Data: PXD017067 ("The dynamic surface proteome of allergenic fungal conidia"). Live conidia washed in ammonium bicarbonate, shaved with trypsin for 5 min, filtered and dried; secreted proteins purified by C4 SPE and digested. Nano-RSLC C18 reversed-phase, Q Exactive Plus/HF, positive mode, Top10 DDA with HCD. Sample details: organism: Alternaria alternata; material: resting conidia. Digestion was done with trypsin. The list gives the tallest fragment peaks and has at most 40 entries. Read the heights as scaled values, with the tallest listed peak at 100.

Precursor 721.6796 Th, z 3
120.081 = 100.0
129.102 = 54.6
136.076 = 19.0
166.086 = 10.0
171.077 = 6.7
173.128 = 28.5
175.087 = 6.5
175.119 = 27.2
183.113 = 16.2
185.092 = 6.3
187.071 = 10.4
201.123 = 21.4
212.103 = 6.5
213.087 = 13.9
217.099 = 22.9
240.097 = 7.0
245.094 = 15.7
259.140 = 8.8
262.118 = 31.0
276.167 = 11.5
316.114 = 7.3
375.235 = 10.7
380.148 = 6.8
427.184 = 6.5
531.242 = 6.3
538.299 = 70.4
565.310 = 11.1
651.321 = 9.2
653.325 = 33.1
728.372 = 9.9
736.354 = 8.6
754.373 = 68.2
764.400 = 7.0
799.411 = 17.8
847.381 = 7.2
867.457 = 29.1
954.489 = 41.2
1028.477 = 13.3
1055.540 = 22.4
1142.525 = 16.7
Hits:
  FNSTKSGEEQTSLTDYVTR (confidence 0.99)
Modifications: none | Elemental formula: C91H143N25O36 | Theoretical neutral mass: 2162.0128 Da | Error: +1.9 ppm | Share of listed intensity explained: 70% | Bond coverage: 10 of 18 | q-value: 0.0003 | Measured neutral mass: 2162.017 Da | Residues whose order the peaks leave open: F1-N2, S3-Q10
Ions assigned: imm(F) at 120.081, imm(Y) at 136.076, SL-CO internal at 173.128, y1+ at 175.119, SL-H2O internal at 183.113, GE internal at 187.071, SL internal at 201.123, b2-NH3+ at 245.094, y2-NH3+ at 259.140, b2+ at 262.118, y2+ at 276.167, GEE internal at 316.114, y3+ at 375.235, TDY internal at 380.148, y4+ at 538.299, y5+ at 653.325, y6+ at 754.373, y7+ at 867.457, y8+ at 954.489, y9+ at 1055.540